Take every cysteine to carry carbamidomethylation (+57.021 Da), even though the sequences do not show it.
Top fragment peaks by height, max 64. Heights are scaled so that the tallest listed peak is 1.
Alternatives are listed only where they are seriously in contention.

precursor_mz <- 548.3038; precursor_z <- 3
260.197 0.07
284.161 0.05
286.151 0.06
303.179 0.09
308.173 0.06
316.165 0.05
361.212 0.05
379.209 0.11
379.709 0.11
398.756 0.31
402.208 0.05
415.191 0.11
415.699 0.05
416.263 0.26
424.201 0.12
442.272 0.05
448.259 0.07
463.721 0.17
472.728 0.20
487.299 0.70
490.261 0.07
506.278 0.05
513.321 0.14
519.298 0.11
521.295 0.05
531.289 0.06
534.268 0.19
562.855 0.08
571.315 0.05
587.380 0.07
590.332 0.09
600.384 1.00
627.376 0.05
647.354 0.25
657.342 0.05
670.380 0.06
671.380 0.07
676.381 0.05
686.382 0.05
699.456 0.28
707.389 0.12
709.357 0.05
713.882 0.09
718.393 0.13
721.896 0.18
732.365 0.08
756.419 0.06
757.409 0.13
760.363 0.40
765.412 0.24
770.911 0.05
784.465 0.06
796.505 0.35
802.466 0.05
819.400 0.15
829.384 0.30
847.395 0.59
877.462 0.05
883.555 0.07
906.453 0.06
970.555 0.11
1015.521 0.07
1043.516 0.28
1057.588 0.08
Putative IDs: {"LSAGEKSPASQLLDVK": 0.90}
Cleavages seen: 8 of 15
From protein: Alpha-2-macroglobulin (MXAN_0585, Q1DES0)
Protein positions: 957-972
Taxon: Myxococcus xanthus
Order not fixed by the main ion series: G4-K6, P8-A9, S10-Q11, D14-K16
Fragment annotation:
- y3+, 361.21
- y5+, 587.38
- y13++, 686.38
- y14++, 721.90
- y15++, 765.41
- y7+, 802.47
- y9+, 970.56
- y10+, 1057.59

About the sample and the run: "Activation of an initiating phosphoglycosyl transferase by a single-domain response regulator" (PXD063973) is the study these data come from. Source organism: Myxococcus xanthus DK 1622. Sample details: strain: DK1622 background; material: cells. Digested with trypsin. The fragmentation method was HCD, and the measurements were made on Orbitrap Exploris 480.